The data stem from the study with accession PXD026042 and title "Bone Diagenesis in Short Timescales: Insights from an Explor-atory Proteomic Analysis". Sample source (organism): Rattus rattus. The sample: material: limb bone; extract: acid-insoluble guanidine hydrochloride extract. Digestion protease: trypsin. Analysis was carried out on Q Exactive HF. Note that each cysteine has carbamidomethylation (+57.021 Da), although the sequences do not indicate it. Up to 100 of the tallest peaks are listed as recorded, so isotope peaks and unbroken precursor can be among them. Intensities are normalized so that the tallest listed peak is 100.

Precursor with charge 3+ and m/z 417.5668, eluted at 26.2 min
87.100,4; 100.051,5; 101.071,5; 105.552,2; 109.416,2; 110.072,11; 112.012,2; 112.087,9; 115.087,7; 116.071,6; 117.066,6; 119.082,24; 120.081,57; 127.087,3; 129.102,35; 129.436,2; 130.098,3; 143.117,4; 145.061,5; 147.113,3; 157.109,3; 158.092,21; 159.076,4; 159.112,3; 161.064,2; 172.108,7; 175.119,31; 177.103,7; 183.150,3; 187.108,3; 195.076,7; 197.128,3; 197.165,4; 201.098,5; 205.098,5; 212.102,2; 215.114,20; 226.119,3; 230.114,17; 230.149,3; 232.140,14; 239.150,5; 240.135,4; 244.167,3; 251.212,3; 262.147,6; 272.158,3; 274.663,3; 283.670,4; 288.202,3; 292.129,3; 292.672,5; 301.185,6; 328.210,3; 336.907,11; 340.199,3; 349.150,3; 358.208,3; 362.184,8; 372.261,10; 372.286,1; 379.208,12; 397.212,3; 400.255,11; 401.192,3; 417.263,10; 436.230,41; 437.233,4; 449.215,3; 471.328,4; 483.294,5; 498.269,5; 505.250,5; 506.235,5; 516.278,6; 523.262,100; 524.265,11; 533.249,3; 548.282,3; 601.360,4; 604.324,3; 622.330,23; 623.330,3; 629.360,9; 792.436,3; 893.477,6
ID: TQKTGIVSGFGR
Conf.: high
Modified residues: none | Share of listed intensity explained: 66% | Backbone bonds with an ion: 10 of 11 | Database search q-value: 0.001 | Observed mass: 1249.679 Da | Cleavage: one end was not made by the enzyme | Stretches of unproven order: T1-Q2
Marked peaks: y1 = 175.119, y2 = 232.140, y3 = 379.208, y4 = 436.230, y5 = 523.262, y6 = 622.330, y8 = 792.436, y9 = 893.477, b2 = 230.114, b3 = 358.208, b5 = 516.278, b6 = 629.360, y1-H2O = 157.109, y1-NH3 = 158.092, y2-NH3 = 215.114, y3-NH3 = 362.184, y5-H2O = 505.250, y5-NH3 = 506.235, y6-H2O = 604.324, b2-H2O = 212.102, b3-H2O = 340.199, b5-H2O = 498.269, SG-CO internal = 117.066, SG internal = 145.061, TG internal = 159.076, VS-CO internal = 159.112, GF-CO internal = 177.103, VS internal = 187.108, GF internal = 205.098, KT internal = 230.149, TGI internal = 272.158, SGF internal = 292.129, SGFG internal = 349.150, KTGI internal = 400.255, immonium Q = 101.071, immonium R-NH3 = 112.087, immonium F = 120.081, y4 iso1 = 437.233, y5 iso1 = 524.265, y6 iso1 = 623.330